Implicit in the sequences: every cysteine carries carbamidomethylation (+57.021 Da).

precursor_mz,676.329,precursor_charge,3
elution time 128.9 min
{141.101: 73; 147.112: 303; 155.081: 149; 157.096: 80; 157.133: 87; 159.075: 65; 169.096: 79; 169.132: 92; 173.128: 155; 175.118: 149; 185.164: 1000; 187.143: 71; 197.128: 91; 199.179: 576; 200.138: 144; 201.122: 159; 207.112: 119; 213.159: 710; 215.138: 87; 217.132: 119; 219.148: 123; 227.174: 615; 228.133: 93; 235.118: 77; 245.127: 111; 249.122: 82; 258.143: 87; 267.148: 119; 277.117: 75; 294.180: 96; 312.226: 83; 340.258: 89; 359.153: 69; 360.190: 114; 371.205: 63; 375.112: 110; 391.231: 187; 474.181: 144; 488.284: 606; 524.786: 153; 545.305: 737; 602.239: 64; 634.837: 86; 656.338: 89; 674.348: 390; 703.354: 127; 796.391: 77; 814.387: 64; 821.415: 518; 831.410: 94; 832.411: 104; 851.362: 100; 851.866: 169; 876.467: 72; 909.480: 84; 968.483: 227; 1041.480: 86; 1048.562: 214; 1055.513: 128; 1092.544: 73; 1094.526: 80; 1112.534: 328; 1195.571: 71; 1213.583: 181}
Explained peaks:
* 147.112 = y1 +K
* 294.180 = y2 +F
* 391.231 = y3 +P
* 488.284 = y4 +P
* 545.305 = y5 +G
* 674.348 = y6 +E
* 821.415 = y7 +F
* 968.483 = y8 +F
* 1055.513 = y9 +S
* 1112.534 = y10 +G
* 1213.583 = y11 +T
* 213.159 = b2 +IV
* 312.226 = b3 +V
* 814.387 = b8
* 656.338 = y6-H2O
* 1094.526 = y10-H2O
* 1195.571 = y11-H2O
* 1041.480 = b11-H2O
* 185.164 = a2
* 155.081 = GP internal
* 157.096 = VG internal
* 159.075 = TG internal
* 217.132 = PF-CO internal
* 245.127 = PF internal
* 249.122 = FE-CO internal
* 277.117 = FE internal
* 359.153 = VGSD internal
* 375.112 = GSDD internal
Peptide: IVVGSDDQTGSFFEGPPFK
ID confidence: confident, 99%
Modifications: none; Calculated mass: 2025.9684 Da; Explained intensity: 58%; Bond coverage: 13 of 18; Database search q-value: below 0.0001; Protein: WD repeat domain 1 (WDR1, A0A671UFB5)

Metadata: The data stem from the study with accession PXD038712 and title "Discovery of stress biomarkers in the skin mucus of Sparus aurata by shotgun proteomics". In terms of species, the sample is from Sparus aurata. Sample details: material: skin mucus; treatment: hypoxia. Enzyme used for proteolysis: trypsin. Spectrometer: Q Exactive.